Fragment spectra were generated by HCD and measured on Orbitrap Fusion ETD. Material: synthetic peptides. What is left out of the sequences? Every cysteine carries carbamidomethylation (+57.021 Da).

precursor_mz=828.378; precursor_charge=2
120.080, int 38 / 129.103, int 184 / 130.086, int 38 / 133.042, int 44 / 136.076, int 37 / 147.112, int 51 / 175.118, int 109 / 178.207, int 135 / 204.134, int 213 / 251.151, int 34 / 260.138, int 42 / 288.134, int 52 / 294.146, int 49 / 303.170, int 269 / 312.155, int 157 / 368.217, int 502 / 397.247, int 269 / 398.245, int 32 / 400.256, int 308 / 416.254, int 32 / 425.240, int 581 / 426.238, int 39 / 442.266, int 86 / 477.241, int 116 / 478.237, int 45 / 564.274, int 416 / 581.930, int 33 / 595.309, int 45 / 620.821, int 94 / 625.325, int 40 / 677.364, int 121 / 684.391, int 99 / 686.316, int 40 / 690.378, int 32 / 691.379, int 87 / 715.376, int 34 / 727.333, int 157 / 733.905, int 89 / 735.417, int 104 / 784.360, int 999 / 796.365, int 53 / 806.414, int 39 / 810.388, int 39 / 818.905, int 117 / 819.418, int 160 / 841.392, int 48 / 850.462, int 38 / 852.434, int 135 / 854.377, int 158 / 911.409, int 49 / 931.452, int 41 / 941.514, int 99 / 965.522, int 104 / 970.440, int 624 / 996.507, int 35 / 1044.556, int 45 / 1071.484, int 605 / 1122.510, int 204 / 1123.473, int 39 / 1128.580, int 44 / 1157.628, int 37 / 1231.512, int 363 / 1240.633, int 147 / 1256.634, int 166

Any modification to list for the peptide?
Yes, modified as follows: cyclisation to pyroglutamate on the N-terminus.

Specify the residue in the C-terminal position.
R (arginine).

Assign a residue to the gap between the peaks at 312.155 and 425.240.
That is a gap of 113.085, so it matches leucine or isoleucine (L/I) (residue mass 113.084).

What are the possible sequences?
(pyro)-QSLLCTWGYSSNTR (confidence 0.99)

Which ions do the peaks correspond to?
784.360 -> y7, 970.440 -> y8, 1071.484 -> y9, 425.240 -> b4, 564.274 -> y5, 1231.512 -> y10, 397.247 -> a4, 854.377 -> b7-H2O, 727.333 -> y6, 312.155 -> b3, 477.241 -> y4, 175.118 -> y1, 288.134 -> internal TW, 294.146 -> b3-H2O, 911.409 -> b8-H2O, 478.237 -> y4 13C, 133.042 -> immonium C(cam), 260.138 -> internal TW-CO, 686.316 -> b6, 426.238 -> b4 13C, 136.076 -> immonium Y, 398.245 -> a4 13C

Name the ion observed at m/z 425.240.
Peak m/z 425.240 -> b4: the first 4 residues (QSLL), charge 1+.

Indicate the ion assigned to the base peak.
m/z 784.360 is labelled y7, which refers to the last 7 residues (GYSSNTR), charge 1+.

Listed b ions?
b3, b4 and b6.